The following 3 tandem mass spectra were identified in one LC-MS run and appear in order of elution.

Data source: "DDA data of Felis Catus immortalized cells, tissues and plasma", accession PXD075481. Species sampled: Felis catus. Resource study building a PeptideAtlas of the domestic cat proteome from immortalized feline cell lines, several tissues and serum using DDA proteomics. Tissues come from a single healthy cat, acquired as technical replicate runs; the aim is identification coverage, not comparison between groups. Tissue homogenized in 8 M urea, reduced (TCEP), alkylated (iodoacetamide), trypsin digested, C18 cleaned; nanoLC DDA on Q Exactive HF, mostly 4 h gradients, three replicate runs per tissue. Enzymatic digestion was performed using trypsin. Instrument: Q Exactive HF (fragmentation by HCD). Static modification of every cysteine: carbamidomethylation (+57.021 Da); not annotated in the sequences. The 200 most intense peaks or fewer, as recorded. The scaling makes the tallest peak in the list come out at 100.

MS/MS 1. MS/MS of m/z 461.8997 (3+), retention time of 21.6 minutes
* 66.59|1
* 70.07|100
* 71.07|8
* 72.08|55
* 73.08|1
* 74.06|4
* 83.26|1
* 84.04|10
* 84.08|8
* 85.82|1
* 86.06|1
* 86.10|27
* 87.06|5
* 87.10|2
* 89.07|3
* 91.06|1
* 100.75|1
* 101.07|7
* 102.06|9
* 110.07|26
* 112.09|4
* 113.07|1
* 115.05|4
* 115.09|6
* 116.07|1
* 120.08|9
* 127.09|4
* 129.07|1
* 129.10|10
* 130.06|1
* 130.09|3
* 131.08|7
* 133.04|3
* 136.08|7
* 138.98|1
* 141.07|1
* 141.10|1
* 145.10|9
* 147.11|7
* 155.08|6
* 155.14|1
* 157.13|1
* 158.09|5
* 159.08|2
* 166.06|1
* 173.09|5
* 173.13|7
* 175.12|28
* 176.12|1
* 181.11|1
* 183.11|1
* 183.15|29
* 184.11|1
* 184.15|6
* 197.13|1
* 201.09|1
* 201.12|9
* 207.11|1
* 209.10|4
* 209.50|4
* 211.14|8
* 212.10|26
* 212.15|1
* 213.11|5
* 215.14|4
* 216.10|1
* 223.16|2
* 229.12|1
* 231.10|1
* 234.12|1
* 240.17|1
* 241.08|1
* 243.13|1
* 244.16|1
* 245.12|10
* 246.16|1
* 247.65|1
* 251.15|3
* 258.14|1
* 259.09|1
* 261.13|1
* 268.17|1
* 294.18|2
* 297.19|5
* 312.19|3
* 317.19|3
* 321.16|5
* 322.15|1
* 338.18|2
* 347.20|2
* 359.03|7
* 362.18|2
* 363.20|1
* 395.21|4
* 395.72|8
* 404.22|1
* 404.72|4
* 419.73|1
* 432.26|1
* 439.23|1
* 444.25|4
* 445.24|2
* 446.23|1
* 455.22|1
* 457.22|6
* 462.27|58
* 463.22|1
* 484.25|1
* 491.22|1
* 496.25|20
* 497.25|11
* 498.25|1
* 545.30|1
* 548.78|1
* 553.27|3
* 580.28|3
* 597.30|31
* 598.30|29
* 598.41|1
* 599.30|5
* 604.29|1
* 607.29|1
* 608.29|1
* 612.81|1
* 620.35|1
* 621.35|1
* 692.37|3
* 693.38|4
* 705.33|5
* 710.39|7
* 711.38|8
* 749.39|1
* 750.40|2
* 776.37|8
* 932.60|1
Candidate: VEELHACVEAAR
Probability correct: 0.99
Precursor mass error: +11.6 ppm
Backbone bonds with an ion: 8 of 11
Protein's organism: Felis catus
Peaks accounted for:
immonium V	72.08
immonium V M+1	73.08
immonium E-H2O	84.04
immonium L/I	86.10
immonium L/I M+1	87.10
immonium E	102.06
immonium H	110.07
immonium R-NH3	112.09
immonium C(cam)	133.04
y1-NH3	158.09
y1	175.12
y1 M+1	176.12
a2	201.12
b2	229.12
y2	246.16
y3	317.19
y8^2	457.22
y5	545.30
y6	705.33
y7	776.37

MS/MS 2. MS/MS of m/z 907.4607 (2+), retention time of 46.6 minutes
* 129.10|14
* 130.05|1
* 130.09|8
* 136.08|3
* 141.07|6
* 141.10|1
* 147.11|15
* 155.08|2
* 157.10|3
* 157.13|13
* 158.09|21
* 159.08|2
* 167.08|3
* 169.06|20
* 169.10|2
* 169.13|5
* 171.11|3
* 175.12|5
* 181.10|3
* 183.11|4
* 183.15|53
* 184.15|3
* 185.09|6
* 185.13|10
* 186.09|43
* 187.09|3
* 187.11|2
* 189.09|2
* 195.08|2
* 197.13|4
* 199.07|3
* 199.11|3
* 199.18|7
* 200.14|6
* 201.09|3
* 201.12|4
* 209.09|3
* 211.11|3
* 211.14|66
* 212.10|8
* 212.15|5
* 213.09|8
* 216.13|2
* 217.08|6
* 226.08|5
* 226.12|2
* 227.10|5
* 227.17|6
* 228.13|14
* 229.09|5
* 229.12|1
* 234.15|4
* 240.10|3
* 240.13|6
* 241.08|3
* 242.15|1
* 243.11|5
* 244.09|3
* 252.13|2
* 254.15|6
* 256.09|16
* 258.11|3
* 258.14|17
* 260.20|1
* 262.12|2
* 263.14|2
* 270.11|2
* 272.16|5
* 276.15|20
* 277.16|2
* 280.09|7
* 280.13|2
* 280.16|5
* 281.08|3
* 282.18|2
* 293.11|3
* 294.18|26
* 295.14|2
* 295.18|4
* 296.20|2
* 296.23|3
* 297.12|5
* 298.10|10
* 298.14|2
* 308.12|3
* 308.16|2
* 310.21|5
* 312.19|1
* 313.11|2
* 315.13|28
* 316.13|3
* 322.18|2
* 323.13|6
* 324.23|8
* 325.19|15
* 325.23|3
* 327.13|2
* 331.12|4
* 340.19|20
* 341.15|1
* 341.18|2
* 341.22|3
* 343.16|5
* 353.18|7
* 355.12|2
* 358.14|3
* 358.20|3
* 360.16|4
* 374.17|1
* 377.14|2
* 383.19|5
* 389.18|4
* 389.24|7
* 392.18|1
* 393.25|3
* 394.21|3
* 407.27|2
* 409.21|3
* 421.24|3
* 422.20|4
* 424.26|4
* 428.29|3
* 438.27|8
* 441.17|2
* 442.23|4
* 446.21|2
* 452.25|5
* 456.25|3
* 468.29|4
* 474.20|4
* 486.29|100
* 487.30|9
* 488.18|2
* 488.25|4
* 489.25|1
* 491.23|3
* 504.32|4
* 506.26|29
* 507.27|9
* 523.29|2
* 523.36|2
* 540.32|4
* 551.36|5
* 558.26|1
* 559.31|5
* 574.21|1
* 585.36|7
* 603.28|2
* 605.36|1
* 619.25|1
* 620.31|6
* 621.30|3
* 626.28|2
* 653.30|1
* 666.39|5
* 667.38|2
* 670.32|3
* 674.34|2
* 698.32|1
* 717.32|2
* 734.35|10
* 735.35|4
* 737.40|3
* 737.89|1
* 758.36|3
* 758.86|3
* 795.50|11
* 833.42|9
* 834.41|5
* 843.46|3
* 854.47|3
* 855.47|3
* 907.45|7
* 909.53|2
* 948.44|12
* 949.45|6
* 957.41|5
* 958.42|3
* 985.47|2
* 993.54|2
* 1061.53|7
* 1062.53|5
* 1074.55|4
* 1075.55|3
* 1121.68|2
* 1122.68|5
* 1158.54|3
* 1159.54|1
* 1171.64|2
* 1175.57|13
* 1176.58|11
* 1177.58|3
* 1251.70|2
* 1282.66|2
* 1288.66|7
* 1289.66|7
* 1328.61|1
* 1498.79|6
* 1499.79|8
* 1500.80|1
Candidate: ALSENQDFNPLVPLEK
Probability correct: 0.98
Precursor mass error: -10.4 ppm
Backbone bonds with an ion: 9 of 15
Protein's organism: Felis catus
Peaks accounted for:
y1-H2O	129.10
y1-NH3	130.09
y1	147.11
a2	157.13
b2	185.13
b3-H2O	254.15
y2-H2O	258.14
b3	272.16
y2	276.15
y2 M+1	277.16
internal PLV	310.21
internal SEN-H2O	313.11
internal PLE-H2O	322.18
internal NPL	325.19
internal SEN	331.12
internal PLE	340.19
internal NQD	358.14
internal DFN	377.14
b4-H2O	383.19
y3	389.24
internal PLVP	407.27
internal NPLV	424.26
internal DFNP	474.20
y4	486.29
y4 M+1	487.30
y5	585.36
b6-NH3	626.28
y7	795.50
y10	1171.64
y11-NH3	1282.66
Looks chimeric with: NAEPLINLDVNNPDFK (2+), giving b2 186.09, y2 294.18, b3 315.13, y3 409.21, y4 506.26, y5 620.31, y6 734.35, y7 833.42, y8 948.44, y9 1061.53, y10 1175.57, y11 1288.66, y13 1498.79

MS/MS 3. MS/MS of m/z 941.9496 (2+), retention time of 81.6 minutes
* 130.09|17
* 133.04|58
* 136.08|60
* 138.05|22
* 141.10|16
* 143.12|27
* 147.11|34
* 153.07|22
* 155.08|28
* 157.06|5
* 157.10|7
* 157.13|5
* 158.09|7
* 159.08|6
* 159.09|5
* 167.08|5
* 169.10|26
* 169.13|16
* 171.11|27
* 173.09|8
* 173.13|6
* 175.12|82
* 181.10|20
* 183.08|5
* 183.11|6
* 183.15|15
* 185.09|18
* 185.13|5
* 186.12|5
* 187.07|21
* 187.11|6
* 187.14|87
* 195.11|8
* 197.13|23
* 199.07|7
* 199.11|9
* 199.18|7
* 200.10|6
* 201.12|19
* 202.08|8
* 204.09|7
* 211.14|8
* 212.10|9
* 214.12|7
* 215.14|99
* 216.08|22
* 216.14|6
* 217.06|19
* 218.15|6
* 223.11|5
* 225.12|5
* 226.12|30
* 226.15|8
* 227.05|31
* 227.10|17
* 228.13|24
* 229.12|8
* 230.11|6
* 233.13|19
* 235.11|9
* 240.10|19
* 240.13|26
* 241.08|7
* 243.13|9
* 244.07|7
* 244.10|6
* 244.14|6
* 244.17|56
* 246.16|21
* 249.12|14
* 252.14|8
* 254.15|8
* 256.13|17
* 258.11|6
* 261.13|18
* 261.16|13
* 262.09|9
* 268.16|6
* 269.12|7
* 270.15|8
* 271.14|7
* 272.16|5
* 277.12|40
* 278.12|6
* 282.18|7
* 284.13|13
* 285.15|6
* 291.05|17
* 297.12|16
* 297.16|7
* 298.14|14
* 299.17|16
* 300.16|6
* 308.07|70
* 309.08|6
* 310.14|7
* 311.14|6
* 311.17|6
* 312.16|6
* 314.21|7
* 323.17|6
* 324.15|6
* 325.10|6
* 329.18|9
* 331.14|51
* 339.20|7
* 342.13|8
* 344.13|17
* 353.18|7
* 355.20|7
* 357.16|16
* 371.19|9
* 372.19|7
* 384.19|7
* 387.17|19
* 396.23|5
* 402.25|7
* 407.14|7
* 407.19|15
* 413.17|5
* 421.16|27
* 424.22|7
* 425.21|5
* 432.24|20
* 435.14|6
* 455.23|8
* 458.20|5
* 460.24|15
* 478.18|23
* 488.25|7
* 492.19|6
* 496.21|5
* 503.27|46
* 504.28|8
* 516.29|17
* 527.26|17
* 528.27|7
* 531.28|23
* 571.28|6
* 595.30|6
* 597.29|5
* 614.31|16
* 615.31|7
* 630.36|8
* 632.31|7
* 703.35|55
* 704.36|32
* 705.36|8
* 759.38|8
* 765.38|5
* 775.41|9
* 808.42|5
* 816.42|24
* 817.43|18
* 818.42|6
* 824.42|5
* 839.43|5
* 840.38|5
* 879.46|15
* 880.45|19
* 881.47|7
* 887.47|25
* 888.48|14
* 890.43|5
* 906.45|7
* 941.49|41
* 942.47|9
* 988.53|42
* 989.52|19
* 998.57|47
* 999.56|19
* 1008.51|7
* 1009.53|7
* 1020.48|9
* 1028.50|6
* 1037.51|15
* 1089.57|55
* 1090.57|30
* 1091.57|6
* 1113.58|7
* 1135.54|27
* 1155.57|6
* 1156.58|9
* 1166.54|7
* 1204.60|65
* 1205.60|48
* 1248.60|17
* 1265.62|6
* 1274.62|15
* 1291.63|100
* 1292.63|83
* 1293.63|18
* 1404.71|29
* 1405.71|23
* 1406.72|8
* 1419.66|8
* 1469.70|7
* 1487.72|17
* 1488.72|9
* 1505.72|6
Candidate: TLVSSM(+15.99)IDNFEVASEPK
Probability correct: 0.99
Precursor mass error: -9.7 ppm
Backbone bonds with an ion: 11 of 16
Protein's organism: Felis catus
Peaks accounted for:
y1-NH3	130.09
y1	147.11
a2	187.14
b2-H2O	197.13
b2	215.14
b2 M+1	216.14
y2-H2O	226.15
y2	244.17
b3	314.21
y3-H2O	355.20
y4	460.24
y5	531.28
y6	630.36
y7	759.38
y8	906.45
y10	1135.54
y11	1248.60